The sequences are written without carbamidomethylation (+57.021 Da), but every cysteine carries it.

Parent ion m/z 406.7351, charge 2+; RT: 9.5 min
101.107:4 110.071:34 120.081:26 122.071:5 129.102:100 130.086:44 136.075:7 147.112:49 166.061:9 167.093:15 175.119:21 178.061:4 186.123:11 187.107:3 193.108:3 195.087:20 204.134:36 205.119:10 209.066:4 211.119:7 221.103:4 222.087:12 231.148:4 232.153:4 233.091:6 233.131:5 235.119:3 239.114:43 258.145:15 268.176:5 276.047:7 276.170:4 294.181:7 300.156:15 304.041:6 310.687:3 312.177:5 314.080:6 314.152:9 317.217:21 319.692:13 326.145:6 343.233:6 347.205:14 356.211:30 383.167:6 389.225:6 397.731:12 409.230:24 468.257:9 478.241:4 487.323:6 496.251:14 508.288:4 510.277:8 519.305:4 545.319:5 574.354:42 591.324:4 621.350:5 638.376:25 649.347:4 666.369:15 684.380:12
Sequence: THSGILGK [near certain]
PTMs: none | Theoretical neutral mass: 811.4552 Da | Precursor error: +0.5 ppm | Backbone bonds with an ion: 7 of 7 | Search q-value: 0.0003 | Source protein: E3 ubiquitin-protein ligase MYCBP2 (MYCBP2, O75592) | Organism: Homo sapiens
Fragment ions:
101.107 4 imm. K
110.071 34 imm. H
120.081 26 ?
122.071 5 ?
129.102 100 y1-H2O
130.086 44 y1-NH3
136.075 7 ?
147.112 49 y1
166.061 9 ?
167.093 15 ?
175.119 21 ?
178.061 4 ?
186.123 11 y2-H2O
187.107 3 y2-NH3
193.108 3 ?
195.087 20 ?
204.134 36 y2
205.119 10 ?
209.066 4 ?
211.119 7 a2
221.103 4 b2-H2O
222.087 12 ?
231.148 4 ?
232.153 4 ?
233.091 6 ?
233.131 5 ?
235.119 3 ?
239.114 43 b2
258.145 15 int SGI
268.176 5 ?
276.047 7 ?
276.170 4 ?
294.181 7 ?
300.156 15 ?
304.041 6 ?
310.687 3 ?
312.177 5 ?
314.080 6 ?
314.152 9 ?
317.217 21 y3
319.692 13 ?
326.145 6 b3
343.233 6 ?
347.205 14 y7-H2O²⁺
356.211 30 y7²⁺
383.167 6 b4
389.225 6 ?
397.731 12 p-H2O²⁺
409.230 24 ?
468.257 9 a5
478.241 4 b5-H2O
487.323 6 y5
496.251 14 b5
508.288 4 ?
510.277 8 ?
519.305 4 ?
545.319 5 ?
574.354 42 y6
591.324 4 b6-H2O
621.350 5 ?
638.376 25 ?
649.347 4 ?
666.369 15 ?
684.380 12 ?

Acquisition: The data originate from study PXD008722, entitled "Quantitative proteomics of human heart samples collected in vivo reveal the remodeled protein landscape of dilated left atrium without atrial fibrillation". Source species: Homo sapiens. Experimental condition: material: right atrium biopsy; clinical group: mitral valve regurgitation; fraction: 4. Proteins were subjected to digestion with trypsin. Instrument: Q Exactive, HCD.